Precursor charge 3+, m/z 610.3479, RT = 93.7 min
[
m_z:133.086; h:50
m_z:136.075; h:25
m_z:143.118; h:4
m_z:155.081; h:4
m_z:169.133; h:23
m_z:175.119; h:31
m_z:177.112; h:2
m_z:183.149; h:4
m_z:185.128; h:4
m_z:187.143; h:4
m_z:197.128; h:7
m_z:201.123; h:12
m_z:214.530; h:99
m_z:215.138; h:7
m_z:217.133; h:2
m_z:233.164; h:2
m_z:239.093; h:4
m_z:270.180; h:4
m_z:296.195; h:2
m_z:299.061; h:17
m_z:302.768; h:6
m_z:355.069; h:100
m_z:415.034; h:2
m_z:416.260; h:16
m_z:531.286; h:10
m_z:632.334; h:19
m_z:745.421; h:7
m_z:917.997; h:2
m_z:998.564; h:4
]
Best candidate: ITVGEAFLGPVLTDLAGR
Match confidence: strong, 90%
Modifications: none | Calculated monoisotopic mass: 1828.0094 Da | Precursor error: +6.8 ppm | Share of listed intensity explained: 23% | Bonds covered: 7 of 17
Fragment annotation:
175.119 → y1
187.143 → a2
197.128 → b2-H2O
215.138 → b2
296.195 → b3-H2O
416.260 → y4
531.286 → y5
632.334 → y6
745.421 → y7
998.564 → y10

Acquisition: Recorded for this sample: organism: Homo sapiens (ancient); material: dental calculus; extract: demineralized, SP3 protein extraction. Digest: trypsin. Mass spectrometer used: Q Exactive.